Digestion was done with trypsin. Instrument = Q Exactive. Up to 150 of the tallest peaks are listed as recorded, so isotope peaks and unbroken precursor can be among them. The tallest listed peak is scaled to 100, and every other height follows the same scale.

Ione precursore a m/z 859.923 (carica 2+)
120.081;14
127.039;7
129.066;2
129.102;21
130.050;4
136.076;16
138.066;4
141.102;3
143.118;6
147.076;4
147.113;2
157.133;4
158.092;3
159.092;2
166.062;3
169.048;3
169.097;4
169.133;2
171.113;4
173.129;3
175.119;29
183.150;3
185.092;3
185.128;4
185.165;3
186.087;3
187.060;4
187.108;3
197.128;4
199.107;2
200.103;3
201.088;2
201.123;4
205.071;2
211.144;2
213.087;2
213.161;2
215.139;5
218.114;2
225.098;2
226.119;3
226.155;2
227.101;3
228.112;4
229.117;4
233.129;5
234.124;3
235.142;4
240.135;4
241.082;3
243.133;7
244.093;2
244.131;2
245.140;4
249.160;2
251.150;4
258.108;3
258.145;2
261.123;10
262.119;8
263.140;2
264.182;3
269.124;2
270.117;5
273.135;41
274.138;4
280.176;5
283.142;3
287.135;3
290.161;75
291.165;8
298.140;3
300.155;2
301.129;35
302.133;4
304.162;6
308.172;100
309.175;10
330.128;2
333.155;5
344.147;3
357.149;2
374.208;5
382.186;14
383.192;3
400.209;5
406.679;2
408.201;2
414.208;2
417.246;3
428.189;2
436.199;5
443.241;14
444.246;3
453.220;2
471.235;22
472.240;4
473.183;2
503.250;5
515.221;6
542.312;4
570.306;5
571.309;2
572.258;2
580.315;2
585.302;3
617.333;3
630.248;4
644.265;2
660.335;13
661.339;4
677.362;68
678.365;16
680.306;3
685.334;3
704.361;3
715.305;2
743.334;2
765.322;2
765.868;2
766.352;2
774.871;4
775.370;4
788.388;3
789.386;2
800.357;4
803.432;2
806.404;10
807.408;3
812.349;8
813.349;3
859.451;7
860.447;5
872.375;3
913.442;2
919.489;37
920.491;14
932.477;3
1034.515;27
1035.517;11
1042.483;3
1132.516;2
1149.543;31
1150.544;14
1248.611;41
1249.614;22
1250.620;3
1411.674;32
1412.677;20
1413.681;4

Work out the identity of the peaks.
175.119 = y1 +R, 304.162 = y2 +E, 417.246 = y3 +I, 580.315 = y4 +Y, 677.362 = y5 +P, 806.404 = y6 +E, 919.489 = y7 +L, 1034.515 = y8 +D, 1149.543 = y9 +D, 1248.611 = y10 +V, 1411.674 = y11 +Y, 774.871 = y12^2 +H, 171.113 = b2 +GI, 308.172 = b3 +H, 471.235 = b4 +Y, 570.306 = b5 +V, 685.334 = b6 +D, 800.357 = b7 +D, 913.442 = b8 +L, 1042.483 = b9 +E, 158.092 = y1-NH3, 287.135 = y2-NH3, 660.335 = y5-NH3, 788.388 = y6-H2O, 1132.516 = y9-NH3, 765.868 = y12-H2O^2, 766.352 = y12-NH3^2, 290.161 = b3-H2O, 453.220 = b4-H2O, 143.118 = a2, 280.176 = a3, 443.241 = a4, 542.312 = a5, 199.107 = int EP-CO, 201.123 = int DL-CO, 215.139 = int LE-CO, 227.101 = int EP, 229.117 = int DL, 233.129 = int PY-CO, 235.142 = int YV-CO, 243.133 = int LE, 251.150 = int IH, 261.123 = int PY, 263.140 = int YV, 273.135 = int HY-CO, 301.129 = int HY, 330.128 = int VDD, 344.147 = int DDL, 374.208 = int PYI, 503.250 = int LEPY, 515.221 = int HYVD, 136.076 = Imm-Y, 274.138 = int HY-CO iso1, 291.165 = b3-H2O iso1, 302.133 = int HY iso1, 309.175 = b3 iso1, 444.246 = a4 iso1, 472.240 = b4 iso1, 571.309 = b5 iso1, 661.339 = y5-NH3 iso1, 678.365 = y5 iso1, 775.370 = y12^2 iso1, 789.386 = y6-H2O iso1, 807.408 = y6 iso1, 920.491 = y7 iso1, 1035.517 = y8 iso1, 1150.544 = y9 iso1, 1249.614 = y10 iso1, 1250.620 = y10 iso2, 1412.677 = y11 iso1, 1413.681 = y11 iso2

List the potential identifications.
GIHYVDDLEPYIER, near certain, 99%